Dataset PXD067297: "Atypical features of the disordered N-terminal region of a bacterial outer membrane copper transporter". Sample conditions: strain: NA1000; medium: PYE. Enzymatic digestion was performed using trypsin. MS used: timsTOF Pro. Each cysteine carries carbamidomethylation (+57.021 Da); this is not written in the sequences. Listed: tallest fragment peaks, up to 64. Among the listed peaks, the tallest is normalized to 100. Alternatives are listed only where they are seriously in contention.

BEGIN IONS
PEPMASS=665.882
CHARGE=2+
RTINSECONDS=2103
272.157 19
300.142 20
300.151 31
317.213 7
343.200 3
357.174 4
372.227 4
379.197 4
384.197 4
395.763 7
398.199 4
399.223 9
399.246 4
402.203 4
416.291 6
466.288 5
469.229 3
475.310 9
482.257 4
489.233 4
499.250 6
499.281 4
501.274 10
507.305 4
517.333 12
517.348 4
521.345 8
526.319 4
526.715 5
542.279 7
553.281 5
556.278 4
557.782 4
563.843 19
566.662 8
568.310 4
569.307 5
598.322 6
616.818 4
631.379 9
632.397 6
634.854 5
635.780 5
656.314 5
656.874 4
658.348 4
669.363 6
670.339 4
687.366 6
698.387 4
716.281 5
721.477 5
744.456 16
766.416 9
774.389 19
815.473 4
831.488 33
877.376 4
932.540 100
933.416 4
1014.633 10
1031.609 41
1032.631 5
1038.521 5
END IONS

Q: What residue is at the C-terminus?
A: Lysine (K).

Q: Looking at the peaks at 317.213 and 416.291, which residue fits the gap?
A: Gap of 99.078 observed, consistent with residue mass 99.068 for valine (V).

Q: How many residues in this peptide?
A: Number of residues: 13.

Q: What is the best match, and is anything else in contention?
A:
1) DALVTSINTVAVK (very high, 99%)

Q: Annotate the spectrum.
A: y3 (317.213); y4 (416.291); y5 (517.333); y6 (631.379); y7 (744.456); y8 (831.488); y9 (932.540); y10 (1031.609); b3 (300.151); b4 (399.223); y10-H2O²⁺ (507.305); y11-H2O²⁺ (563.843); b5-H2O (482.257); a3 (272.157); parent-H2O²⁺ (656.874)